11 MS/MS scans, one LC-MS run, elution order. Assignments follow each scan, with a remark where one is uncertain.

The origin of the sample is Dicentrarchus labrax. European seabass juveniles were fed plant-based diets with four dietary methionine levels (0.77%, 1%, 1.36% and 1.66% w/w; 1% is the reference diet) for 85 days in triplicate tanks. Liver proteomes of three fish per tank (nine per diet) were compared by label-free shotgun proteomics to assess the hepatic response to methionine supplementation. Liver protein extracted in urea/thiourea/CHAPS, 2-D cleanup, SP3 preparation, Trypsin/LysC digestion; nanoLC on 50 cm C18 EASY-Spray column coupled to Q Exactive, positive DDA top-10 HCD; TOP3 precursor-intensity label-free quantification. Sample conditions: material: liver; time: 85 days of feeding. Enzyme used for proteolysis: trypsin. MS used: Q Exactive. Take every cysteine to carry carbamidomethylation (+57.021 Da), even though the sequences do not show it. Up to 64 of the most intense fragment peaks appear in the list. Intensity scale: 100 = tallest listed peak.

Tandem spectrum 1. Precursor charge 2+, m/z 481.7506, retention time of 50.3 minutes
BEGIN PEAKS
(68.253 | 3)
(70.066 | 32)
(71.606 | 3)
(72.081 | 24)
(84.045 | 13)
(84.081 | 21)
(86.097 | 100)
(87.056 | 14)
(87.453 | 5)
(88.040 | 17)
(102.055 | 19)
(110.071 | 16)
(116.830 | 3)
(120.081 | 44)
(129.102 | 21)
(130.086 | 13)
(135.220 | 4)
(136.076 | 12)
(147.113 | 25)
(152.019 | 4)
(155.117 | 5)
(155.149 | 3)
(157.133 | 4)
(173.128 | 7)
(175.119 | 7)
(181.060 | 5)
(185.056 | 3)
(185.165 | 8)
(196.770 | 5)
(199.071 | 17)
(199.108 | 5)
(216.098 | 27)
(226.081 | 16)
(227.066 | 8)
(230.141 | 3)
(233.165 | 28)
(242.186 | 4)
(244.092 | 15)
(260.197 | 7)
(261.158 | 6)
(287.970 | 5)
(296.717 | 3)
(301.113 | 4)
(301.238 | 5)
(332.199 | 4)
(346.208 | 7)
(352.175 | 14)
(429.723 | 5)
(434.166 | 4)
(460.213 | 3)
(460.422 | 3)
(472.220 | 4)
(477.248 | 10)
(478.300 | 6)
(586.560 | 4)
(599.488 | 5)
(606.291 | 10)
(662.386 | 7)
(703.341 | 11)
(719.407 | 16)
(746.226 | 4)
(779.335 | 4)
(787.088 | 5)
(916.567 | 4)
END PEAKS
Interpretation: NEGPSAFLK
Confidence in the match: very high
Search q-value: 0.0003 | Neutral mass: 961.487 Da
Interpreted peaks: 147.113 -> y1, 260.197 -> y2, 478.300 -> y4, 662.386 -> y6, 719.407 -> y7, 244.092 -> b2, 301.113 -> b3, 129.102 -> y1-H2O, 130.086 -> y1-NH3, 242.186 -> y2-H2O, 226.081 -> b2-H2O, 227.066 -> b2-NH3, 87.056 -> a1, 216.098 -> a2, 233.165 -> int. FL-CO, 261.158 -> int. FL, 332.199 -> int. AFL, 70.066 -> Imm-P, 84.045 -> Imm-E-H2O, 84.081 -> Imm-K-NH3, 86.097 -> Imm-L/I, 102.055 -> Imm-E, 120.081 -> Imm-F

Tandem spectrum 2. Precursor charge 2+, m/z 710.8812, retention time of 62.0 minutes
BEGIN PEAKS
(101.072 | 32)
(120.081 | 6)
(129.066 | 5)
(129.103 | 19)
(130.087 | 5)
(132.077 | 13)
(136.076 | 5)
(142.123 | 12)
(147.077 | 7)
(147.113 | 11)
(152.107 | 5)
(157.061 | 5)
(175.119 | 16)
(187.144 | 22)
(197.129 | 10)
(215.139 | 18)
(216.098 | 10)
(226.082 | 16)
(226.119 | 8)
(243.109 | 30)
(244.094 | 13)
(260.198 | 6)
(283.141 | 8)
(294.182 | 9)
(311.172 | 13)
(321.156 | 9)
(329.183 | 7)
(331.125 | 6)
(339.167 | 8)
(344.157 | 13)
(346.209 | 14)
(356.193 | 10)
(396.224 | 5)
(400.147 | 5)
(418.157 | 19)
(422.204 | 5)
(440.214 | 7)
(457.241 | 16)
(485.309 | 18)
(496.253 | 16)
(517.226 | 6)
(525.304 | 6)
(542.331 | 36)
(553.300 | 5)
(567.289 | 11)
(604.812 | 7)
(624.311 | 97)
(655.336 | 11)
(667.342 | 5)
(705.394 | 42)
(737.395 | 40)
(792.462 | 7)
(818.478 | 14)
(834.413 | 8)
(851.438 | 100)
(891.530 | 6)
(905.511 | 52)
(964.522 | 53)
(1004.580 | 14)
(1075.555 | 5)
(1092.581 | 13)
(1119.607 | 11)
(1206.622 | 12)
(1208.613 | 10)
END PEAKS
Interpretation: LTNQLNIGASAYR
Confidence in the match: very high
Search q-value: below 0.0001 | Neutral mass: 1419.748 Da
Interpreted peaks: 175.119 -> y1, 496.253 -> y4, 567.289 -> y5, 624.311 -> y6, 737.395 -> y7, 851.438 -> y8, 964.522 -> y9, 1092.581 -> y10, 1206.622 -> y11, 215.139 -> b2, 329.183 -> b3, 457.241 -> b4, 321.156 -> y2-NH3, 834.413 -> y8-NH3, 1075.555 -> y10-NH3, 197.129 -> b2-H2O, 311.172 -> b3-H2O, 440.214 -> b4-NH3, 553.300 -> b5-NH3, 667.342 -> b6-NH3, 187.144 -> a2, 129.066 -> int. GA, 216.098 -> int. TN, 243.109 -> int. NQ, 344.157 -> int. TNQ, 356.193 -> int. NQL, 101.072 -> Imm-Q, 136.076 -> Imm-Y

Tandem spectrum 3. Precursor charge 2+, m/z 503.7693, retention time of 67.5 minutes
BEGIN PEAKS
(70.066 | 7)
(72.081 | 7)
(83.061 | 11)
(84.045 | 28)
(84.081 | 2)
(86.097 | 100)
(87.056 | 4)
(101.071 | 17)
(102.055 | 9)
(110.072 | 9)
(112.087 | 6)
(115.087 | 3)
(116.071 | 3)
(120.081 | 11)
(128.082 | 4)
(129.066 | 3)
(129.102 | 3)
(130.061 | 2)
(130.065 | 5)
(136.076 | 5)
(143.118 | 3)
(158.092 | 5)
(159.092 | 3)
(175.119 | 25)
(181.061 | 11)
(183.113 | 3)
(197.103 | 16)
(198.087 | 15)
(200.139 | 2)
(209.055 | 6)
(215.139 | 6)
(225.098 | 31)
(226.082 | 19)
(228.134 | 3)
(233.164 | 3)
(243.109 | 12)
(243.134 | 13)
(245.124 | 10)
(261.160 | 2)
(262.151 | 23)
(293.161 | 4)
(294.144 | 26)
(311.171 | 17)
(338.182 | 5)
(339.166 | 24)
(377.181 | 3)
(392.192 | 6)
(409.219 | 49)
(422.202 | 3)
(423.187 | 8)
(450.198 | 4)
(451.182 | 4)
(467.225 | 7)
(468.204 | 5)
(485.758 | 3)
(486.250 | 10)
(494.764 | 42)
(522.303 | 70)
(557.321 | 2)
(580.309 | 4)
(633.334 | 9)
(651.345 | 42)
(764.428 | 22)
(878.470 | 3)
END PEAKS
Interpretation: QNLELFSR
Confidence in the match: very high
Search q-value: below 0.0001 | Neutral mass: 1005.524 Da
Interpreted peaks: 175.119 -> y1, 262.151 -> y2, 409.219 -> y3, 522.303 -> y4, 651.345 -> y5, 764.428 -> y6, 878.470 -> y7, 243.109 -> b2, 158.092 -> y1-NH3, 245.124 -> y2-NH3, 392.192 -> y3-NH3, 633.334 -> y5-H2O, 225.098 -> b2-H2O, 226.082 -> b2-NH3, 338.182 -> b3-H2O, 339.166 -> b3-NH3, 467.225 -> b4-H2O, 468.204 -> b4-NH3, 580.309 -> b5-H2O, 101.071 -> a1, 494.764 -> precursor-H2O++, 200.139 -> int. NL-CO, 215.139 -> int. LE-CO, 228.134 -> int. NL, 233.164 -> int. LF-CO, 243.134 -> int. LE, 261.160 -> int. LF, 84.045 -> Imm-E-H2O, 86.097 -> Imm-L/I, 87.056 -> Imm-N, 102.055 -> Imm-E, 112.087 -> Imm-R-NH3, 120.081 -> Imm-F

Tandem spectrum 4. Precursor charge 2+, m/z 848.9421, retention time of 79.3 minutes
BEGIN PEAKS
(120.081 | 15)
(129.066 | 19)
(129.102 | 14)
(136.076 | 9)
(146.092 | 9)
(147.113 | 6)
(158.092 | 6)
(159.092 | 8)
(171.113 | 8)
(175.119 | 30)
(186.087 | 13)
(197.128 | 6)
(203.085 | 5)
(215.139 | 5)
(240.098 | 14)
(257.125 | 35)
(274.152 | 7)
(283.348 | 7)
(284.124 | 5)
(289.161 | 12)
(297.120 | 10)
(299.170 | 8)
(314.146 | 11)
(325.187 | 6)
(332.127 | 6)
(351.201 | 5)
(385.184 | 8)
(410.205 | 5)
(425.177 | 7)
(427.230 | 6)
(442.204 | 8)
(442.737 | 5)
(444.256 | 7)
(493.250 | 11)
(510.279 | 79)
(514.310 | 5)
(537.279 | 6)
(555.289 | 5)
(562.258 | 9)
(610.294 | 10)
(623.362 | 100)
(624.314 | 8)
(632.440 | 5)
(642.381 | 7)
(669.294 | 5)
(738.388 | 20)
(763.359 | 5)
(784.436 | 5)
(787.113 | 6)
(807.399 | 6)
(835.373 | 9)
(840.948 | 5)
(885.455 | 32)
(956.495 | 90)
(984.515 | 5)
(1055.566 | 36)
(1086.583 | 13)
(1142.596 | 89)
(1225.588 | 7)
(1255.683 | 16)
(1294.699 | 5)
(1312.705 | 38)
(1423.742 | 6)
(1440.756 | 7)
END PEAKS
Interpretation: AGQQGLSVAFDLPTHR
Confidence in the match: very high
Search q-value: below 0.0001 | Neutral mass: 1695.870 Da
Interpreted peaks: 175.119 -> y1, 510.279 -> y4, 623.362 -> y5, 738.388 -> y6, 885.455 -> y7, 956.495 -> y8, 1055.566 -> y9, 1142.596 -> y10, 1255.683 -> y11, 1312.705 -> y12, 1440.756 -> y13, 129.066 -> b2, 257.125 -> b3, 385.184 -> b4, 442.204 -> b5, 555.289 -> b6, 158.092 -> y1-NH3, 493.250 -> y4-NH3, 1294.699 -> y12-H2O, 1423.742 -> y13-NH3, 240.098 -> b3-NH3, 425.177 -> b5-NH3, 537.279 -> b6-H2O, 624.314 -> b7-H2O, 171.113 -> int. GL, 186.087 -> int. GQ, 299.170 -> int. QGL, 314.146 -> int. GQQ, 427.230 -> int. QQGL, 120.081 -> Imm-F

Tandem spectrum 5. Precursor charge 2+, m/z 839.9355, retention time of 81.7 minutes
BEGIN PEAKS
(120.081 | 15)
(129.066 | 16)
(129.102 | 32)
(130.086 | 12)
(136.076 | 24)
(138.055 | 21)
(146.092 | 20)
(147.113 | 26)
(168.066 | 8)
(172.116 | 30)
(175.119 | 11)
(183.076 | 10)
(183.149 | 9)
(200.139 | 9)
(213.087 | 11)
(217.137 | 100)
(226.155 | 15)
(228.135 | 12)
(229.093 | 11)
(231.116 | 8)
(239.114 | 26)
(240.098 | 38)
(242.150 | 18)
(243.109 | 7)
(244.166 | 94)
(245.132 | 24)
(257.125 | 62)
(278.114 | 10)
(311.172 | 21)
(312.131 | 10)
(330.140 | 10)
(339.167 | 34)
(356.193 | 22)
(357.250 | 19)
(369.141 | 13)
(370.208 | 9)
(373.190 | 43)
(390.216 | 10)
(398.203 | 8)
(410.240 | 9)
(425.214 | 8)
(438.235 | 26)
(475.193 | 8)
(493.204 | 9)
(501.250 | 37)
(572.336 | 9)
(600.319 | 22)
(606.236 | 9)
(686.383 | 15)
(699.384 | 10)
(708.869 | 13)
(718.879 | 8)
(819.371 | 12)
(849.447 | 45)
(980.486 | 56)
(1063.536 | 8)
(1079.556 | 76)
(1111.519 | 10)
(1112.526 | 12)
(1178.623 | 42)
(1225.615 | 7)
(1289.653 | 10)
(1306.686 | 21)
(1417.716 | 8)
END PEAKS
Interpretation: MIQQVVMYNNTLPK
Confidence in the match: very high
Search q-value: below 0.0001 | Neutral mass: 1677.856 Da
Interpreted peaks: 147.113 -> y1, 244.166 -> y2, 357.250 -> y3, 572.336 -> y5, 686.383 -> y6, 849.447 -> y7, 980.486 -> y8, 1079.556 -> y9, 1178.623 -> y10, 1306.686 -> y11, 245.132 -> b2, 373.190 -> b3, 501.250 -> b4, 600.319 -> b5, 699.384 -> b6, 129.102 -> y1-H2O, 130.086 -> y1-NH3, 226.155 -> y2-H2O, 1289.653 -> y11-NH3, 708.869 -> y12-H2O++, 217.137 -> a2, 200.139 -> int. QV-CO, 228.135 -> int. QV, 229.093 -> int. NN, 231.116 -> int. VM, 242.150 -> int. IQ, 257.125 -> int. QQ, 278.114 -> int. YN, 312.131 -> int. NNT-H2O, 330.140 -> int. NNT, 356.193 -> int. QQV, 370.208 -> int. IQQ, 493.204 -> int. YNNT, 136.076 -> Imm-Y

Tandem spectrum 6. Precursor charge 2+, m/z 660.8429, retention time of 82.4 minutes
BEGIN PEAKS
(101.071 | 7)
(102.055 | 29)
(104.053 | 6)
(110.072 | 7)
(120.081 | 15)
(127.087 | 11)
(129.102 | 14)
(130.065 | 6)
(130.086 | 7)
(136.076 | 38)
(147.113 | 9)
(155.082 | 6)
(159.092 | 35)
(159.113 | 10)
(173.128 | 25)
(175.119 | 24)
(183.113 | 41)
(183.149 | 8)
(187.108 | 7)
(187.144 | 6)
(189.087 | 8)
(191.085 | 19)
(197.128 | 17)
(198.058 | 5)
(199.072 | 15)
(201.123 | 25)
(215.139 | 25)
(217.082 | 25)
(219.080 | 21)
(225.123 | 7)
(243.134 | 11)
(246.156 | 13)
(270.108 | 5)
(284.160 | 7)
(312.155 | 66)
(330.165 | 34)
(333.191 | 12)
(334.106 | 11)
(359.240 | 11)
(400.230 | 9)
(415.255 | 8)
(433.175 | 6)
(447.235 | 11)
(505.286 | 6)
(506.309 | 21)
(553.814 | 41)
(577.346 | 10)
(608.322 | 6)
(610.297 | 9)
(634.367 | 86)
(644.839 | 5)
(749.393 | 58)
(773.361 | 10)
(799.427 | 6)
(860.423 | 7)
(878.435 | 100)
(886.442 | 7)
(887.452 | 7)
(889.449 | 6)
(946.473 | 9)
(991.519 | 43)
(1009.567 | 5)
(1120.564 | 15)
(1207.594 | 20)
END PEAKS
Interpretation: ISEIEDGAFLAR
Confidence in the match: very high
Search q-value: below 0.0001 | Neutral mass: 1319.671 Da
Interpreted peaks: 175.119 -> y1, 246.156 -> y2, 359.240 -> y3, 506.309 -> y4, 577.346 -> y5, 634.367 -> y6, 749.393 -> y7, 878.435 -> y8, 991.519 -> y9, 1120.564 -> y10, 1207.594 -> y11, 201.123 -> b2, 330.165 -> b3, 860.423 -> y8-H2O, 183.113 -> b2-H2O, 312.155 -> b3-H2O, 173.128 -> a2, 189.087 -> int. SE-CO, 199.072 -> int. SE-H2O, 215.139 -> int. EI-CO, 217.082 -> int. SE, 225.123 -> int. EI-H2O, 243.134 -> int. EI, 102.055 -> Imm-E, 120.081 -> Imm-F

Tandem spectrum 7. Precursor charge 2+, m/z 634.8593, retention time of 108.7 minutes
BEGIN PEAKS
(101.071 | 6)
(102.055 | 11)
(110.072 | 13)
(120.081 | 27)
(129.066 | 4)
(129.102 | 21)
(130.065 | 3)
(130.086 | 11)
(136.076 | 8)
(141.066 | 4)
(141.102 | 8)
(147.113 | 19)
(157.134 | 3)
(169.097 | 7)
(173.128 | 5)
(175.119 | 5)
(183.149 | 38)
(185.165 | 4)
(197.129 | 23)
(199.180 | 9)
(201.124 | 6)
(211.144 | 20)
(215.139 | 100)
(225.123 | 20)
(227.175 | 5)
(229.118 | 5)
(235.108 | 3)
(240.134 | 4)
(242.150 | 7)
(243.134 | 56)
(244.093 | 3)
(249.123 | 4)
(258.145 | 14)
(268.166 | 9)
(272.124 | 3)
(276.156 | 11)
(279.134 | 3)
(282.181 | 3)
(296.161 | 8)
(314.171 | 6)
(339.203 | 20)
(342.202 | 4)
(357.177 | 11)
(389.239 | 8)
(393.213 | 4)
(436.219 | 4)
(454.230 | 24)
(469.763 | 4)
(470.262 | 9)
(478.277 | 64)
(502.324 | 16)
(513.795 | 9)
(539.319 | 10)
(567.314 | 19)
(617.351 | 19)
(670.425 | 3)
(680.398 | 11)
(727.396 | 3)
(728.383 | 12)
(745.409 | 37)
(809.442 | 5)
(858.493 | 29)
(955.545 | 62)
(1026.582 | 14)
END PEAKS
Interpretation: ELAPLQDLIEK
Confidence in the match: very high
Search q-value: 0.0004 | Neutral mass: 1267.704 Da
Interpreted peaks: 147.113 -> y1, 276.156 -> y2, 389.239 -> y3, 502.324 -> y4, 617.351 -> y5, 745.409 -> y6, 858.493 -> y7, 955.545 -> y8, 478.277 -> y8++, 1026.582 -> y9, 513.795 -> y9++, 243.134 -> b2, 314.171 -> b3, 129.102 -> y1-H2O, 130.086 -> y1-NH3, 258.145 -> y2-H2O, 727.396 -> y6-H2O, 728.383 -> y6-NH3, 469.763 -> y8-NH3++, 225.123 -> b2-H2O, 296.161 -> b3-H2O, 393.213 -> b4-H2O, 102.055 -> a1, 215.139 -> a2, 141.102 -> int. AP-CO, 169.097 -> int. AP, 183.149 -> int. PL-CO, 199.180 -> int. LI-CO, 201.124 -> int. DL-CO, 211.144 -> int. PL, 227.175 -> int. LI, 229.118 -> int. DL, 242.150 -> int. LQ, 244.093 -> int. QD, 282.181 -> int. LAP, 339.203 -> int. PLQ, 342.202 -> int. DLI, 357.177 -> int. LQD, 454.230 -> int. PLQD, 470.262 -> int. LQDL, 567.314 -> int. PLQDL, 680.398 -> int. PLQDLI, 101.071 -> Imm-Q

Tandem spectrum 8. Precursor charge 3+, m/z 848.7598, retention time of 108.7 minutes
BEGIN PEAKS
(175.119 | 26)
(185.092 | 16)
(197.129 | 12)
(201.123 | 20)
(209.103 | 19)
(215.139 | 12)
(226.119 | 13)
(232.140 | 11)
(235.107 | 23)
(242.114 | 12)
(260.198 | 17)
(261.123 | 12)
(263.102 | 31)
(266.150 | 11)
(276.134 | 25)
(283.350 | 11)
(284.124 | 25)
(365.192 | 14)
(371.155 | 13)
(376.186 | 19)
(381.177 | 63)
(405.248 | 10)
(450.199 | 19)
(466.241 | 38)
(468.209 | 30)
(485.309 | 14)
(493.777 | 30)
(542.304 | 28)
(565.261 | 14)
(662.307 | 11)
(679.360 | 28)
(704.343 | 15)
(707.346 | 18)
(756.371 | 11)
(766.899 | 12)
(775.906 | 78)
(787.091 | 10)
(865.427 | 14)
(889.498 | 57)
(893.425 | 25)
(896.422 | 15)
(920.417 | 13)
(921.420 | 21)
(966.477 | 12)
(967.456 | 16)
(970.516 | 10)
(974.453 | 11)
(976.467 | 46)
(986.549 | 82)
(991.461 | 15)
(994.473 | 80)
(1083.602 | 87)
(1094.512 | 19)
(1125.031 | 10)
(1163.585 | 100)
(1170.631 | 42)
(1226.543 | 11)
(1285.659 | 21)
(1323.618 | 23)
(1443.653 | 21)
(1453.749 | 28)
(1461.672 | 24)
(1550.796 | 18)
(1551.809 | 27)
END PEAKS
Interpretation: HAGVTPSGWTPPADSPPPLPYMIR
Confidence in the match: very high
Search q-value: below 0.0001 | Neutral mass: 2543.258 Da
Interpreted peaks: 175.119 -> y1, 679.360 -> y5, 889.498 -> y7, 986.549 -> y8, 493.777 -> y8++, 1083.602 -> y9, 542.304 -> y9++, 1170.631 -> y10, 1285.659 -> y11, 1453.749 -> y13, 1550.796 -> y14, 775.906 -> y14++, 209.103 -> b2, 365.192 -> b4, 466.241 -> b5, 707.346 -> b8, 893.425 -> b9, 994.473 -> b10, 1461.672 -> b15, 766.899 -> y14-H2O++, 976.467 -> b10-H2O, 1443.653 -> b15-H2O, 865.427 -> a9, 966.477 -> a10, 185.092 -> int. PS, 201.123 -> int. VT, 242.114 -> int. PSG, 261.123 -> int. PY, 266.150 -> int. PPA, 284.124 -> int. PAD, 371.155 -> int. PADS, 381.177 -> int. PPAD, 405.248 -> int. PPPL, 468.209 -> int. PPADS, 565.261 -> int. PPADSP, 1551.809 -> y14 13C

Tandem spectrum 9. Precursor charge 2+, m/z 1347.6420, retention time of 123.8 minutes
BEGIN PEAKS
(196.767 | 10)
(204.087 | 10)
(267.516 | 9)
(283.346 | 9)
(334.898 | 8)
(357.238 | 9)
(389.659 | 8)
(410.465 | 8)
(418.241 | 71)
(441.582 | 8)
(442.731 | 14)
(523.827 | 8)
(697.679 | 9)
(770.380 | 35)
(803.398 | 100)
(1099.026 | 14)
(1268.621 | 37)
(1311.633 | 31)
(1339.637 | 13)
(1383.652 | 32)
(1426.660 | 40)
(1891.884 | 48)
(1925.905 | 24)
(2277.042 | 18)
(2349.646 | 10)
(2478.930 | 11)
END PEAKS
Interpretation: AQALDRDGNLVDDFVFDGGVGDVGSR
Confidence in the match: low
Neutral mass: 2693.269 Da
Interpreted peaks: 418.241 -> y4, 803.398 -> y9, 1311.633 -> y13, 1426.660 -> y14, 770.380 -> b7, 1268.621 -> b12, 1383.652 -> b13, 1891.884 -> b17, 2277.042 -> b22

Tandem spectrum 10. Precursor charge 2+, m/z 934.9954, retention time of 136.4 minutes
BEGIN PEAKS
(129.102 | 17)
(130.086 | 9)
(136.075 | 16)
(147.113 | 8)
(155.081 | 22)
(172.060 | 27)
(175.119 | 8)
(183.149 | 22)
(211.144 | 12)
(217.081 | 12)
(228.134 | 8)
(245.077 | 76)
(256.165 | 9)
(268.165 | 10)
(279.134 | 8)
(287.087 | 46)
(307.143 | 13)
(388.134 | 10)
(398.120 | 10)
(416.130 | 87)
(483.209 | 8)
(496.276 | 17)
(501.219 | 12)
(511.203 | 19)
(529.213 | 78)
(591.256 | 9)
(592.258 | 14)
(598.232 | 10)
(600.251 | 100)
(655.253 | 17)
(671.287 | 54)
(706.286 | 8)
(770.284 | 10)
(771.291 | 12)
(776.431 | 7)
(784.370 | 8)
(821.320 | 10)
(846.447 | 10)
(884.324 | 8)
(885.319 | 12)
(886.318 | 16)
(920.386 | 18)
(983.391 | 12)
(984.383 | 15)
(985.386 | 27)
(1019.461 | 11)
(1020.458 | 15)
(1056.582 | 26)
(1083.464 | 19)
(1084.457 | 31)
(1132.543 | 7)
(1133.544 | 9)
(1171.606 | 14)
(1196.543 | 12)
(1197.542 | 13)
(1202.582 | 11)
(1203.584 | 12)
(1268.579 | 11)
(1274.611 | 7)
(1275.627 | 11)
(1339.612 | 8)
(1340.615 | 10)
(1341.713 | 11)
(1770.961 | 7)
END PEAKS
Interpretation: GPYPIGIDPIWNIATNK
Confidence in the match: high
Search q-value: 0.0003 | Neutral mass: 1867.976 Da
Interpreted peaks: 147.113 -> y1, 846.447 -> y7, 1056.582 -> y9, 1171.606 -> y10, 1341.713 -> y12, 776.431 -> y14++, 155.081 -> b2, 129.102 -> y1-H2O, 130.086 -> y1-NH3, 136.075 -> Imm-Y

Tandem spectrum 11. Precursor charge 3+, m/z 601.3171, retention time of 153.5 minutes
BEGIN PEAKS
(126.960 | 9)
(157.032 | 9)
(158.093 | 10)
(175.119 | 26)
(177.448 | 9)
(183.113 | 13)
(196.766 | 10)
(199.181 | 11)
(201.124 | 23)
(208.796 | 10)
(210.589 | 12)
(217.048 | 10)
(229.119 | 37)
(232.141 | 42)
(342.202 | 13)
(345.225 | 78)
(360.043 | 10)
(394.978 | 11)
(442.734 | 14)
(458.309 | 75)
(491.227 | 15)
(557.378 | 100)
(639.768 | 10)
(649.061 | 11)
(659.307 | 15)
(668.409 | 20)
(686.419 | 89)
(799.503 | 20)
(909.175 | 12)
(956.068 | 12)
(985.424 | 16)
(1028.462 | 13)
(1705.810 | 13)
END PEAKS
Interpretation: LDLMDAGTDALEVLLGR
Confidence in the match: very high
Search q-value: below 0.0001 | Neutral mass: 1800.929 Da
Interpreted peaks: 175.119 -> y1, 232.141 -> y2, 345.225 -> y3, 458.309 -> y4, 557.378 -> y5, 686.419 -> y6, 799.503 -> y7, 229.119 -> b2, 342.202 -> b3, 659.307 -> b6, 158.093 -> y1-NH3, 668.409 -> y6-H2O, 985.424 -> b10-H2O, 201.124 -> a2